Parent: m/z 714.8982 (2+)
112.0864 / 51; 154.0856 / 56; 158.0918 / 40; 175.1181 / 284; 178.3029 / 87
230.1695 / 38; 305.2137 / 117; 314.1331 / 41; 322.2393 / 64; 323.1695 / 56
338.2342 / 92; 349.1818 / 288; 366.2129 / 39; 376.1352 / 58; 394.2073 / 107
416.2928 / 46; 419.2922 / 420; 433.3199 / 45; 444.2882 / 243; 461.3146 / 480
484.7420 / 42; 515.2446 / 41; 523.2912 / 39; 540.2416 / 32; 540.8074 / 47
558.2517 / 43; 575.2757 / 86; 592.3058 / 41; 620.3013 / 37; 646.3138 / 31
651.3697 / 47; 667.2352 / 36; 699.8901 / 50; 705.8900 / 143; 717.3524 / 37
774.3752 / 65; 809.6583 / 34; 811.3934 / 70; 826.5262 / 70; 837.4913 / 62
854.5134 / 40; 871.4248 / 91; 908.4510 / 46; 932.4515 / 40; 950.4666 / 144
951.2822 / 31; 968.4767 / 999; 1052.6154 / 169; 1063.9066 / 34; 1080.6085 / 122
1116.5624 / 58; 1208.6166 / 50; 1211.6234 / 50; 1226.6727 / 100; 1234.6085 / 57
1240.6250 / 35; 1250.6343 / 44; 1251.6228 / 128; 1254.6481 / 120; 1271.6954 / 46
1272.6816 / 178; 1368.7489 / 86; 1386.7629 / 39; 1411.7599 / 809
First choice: [+304.2071]-RPPGAAPESSR
ID confidence: 0.99
Modified residues: a TMTpro tag on the N-terminus
Elemental formula: C54[13C]7H102N18[15N]2O19
Monoisotopic mass: 1427.7806 Da
Mass error: +0.9 ppm
Share of listed intensity explained: 50%
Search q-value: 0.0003
Identified fragments: 112.0864 (R-17 immonium), 158.0918 (y1-17), 175.1181 (y1), 305.2137 (cleaved tag), 314.1331 (internal PES), 323.1695 (internal PPGA), 349.1818 (y3), 394.2073 (internal PPGAA), 433.3199 (a1), 461.3146 (b1), 484.7420 (y10^2), 540.8074 (b8^2), 558.2517 (y5-17), 575.2757 (y5), 646.3138 (y6), 705.8900 (parent-18^2), 717.3524 (y7), 774.3752 (y8), 837.4913 (b6-17), 854.5134 (b6), 871.4248 (y9), 950.4666 (y10-18), 968.4767 (y10), 1052.6154 (a8), 1080.6085 (b8)

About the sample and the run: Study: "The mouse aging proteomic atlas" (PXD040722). Biological source: Mus musculus. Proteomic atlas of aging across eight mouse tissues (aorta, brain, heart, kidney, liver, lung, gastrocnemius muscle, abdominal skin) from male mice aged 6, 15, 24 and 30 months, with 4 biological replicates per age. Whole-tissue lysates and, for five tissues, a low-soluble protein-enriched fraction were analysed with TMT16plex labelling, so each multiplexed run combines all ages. Recorded for this sample: strain: C57BL/6J; genotype: wild type; mixed in run: ages 6, 15, 24 and 30 months. Digest: trypsin. Measured on Orbitrap Fusion Lumos.